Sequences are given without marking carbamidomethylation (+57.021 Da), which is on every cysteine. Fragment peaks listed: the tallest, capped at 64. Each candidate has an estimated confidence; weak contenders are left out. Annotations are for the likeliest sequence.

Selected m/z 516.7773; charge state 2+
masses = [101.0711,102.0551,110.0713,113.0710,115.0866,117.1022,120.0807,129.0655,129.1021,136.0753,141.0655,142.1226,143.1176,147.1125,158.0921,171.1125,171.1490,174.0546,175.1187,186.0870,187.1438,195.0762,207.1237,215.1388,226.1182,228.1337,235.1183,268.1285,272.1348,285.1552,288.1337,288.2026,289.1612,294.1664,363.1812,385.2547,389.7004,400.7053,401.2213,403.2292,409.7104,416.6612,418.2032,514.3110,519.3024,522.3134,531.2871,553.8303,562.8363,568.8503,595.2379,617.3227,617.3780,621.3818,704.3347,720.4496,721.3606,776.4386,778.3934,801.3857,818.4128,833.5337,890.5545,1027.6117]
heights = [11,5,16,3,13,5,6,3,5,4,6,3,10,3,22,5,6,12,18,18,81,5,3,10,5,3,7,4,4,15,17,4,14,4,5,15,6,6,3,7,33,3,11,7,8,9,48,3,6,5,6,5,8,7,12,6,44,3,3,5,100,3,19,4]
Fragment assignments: y1 175.1187, y2 289.1612, y3 418.2032, y4 531.2871, y5 721.3606, y6 818.4128, y6++ 409.7104, b2 215.1388, y1-NH3 158.0921, y2-NH3 272.1348, y5-NH3 704.3347, y6-NH3 801.3857, y6-H2O++ 400.7053, a2 187.1438, internal-PW[+3.9949] 288.1337, Imm-E 102.0551
Proposed peptides: {"TIPW[+3.9949]LENR": 0.90}
Monoisotopic mass: 1031.5400 Da
Mass error: +0.1 ppm
Explained intensity: 57%
Backbone bonds with an ion: 6 of 7
Observed mass: 1031.540 Da
Residues the ladder does not order: T1-I2

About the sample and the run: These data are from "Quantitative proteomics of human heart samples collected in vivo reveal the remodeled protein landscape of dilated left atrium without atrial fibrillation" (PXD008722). The origin of the sample is Homo sapiens. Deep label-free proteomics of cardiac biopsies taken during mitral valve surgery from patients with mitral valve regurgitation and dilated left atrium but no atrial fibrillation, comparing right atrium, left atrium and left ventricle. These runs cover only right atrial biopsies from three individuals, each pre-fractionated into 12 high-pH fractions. Proteolysis: trypsin. Instrument = Q Exactive; fragmentation = HCD.